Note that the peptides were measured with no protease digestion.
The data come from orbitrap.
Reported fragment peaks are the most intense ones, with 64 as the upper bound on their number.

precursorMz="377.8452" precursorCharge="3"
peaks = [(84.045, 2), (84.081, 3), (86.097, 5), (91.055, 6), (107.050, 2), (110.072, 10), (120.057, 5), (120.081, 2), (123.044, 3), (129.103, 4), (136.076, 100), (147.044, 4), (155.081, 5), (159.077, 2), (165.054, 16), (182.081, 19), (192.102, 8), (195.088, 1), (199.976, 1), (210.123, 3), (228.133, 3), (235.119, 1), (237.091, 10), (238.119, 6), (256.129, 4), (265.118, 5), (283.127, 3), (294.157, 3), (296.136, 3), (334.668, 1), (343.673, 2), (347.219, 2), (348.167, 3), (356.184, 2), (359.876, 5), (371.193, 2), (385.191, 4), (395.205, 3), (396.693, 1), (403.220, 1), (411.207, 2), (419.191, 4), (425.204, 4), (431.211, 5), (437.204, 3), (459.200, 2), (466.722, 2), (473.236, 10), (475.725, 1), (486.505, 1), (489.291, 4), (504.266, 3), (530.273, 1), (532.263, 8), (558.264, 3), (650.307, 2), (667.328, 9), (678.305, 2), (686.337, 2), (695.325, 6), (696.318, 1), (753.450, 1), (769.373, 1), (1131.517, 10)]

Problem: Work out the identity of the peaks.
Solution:
182.08,y1
283.13,y2
437.20,y4
265.12,b2
459.20,b4
558.26,b5
695.33,b6
348.17,b6^2
396.69,b7^2
425.20,b8^2
475.73,b9^2
419.19,y4-18
466.72,b9-18^2
530.27,a5
667.33,a6
1131.52,precursor
155.08,internal PG
159.08,internal TG
195.09,internal GH
235.12,internal HP
238.12,internal PGT-18
256.13,internal PGT
294.16,internal GHV
296.14,internal TGH
395.21,internal TGHV
110.07,imm(H)
136.08,imm(Y)

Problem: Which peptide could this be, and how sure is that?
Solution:
* YTGHVHPGTY | confident, 99%

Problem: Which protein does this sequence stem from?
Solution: SMC5-SMC6 complex localization factor protein 2 (SLF2, Q8IX21), residues 656 to 665.

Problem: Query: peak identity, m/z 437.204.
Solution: m/z: 437.204 | Ion: y4 | Description: the last 4 residues (PGTY), charge 1+

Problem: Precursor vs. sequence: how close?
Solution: The m/z should be 377.8454 in theory, so the error is -0.7 ppm.

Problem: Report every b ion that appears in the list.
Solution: b2, b4, b5, b6, b7, b8 and b9.